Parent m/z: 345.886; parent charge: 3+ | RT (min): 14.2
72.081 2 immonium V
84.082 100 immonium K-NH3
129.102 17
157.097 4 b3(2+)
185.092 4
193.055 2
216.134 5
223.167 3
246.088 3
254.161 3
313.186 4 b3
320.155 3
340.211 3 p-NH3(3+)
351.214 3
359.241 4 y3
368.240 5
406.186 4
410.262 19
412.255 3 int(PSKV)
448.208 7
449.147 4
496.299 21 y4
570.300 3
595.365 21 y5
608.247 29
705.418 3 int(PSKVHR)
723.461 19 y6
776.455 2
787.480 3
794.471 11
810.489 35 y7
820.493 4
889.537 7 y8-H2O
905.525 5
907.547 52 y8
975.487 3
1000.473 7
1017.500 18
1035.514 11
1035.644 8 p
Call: KPSKVHRAL
Certainty: firm, 99%
Mods: none
Elemental formula: C46H82N16O11
Intensity explained: 62%
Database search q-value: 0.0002
Protein match: Nuclear pore complex protein Nup155 (NUP155, O75694)
Location: 404-412
Species: Homo sapiens
Neutral mass: 1034.636 Da
Order not shown by the fragments: R7-L9

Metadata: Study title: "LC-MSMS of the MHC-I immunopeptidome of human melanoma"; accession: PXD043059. Organism(s): Homo sapiens. Sample conditions: extract: MHC class I immunoprecipitated peptides. The peptides were analyzed without enzymatic digestion. Instrument: orbitrap.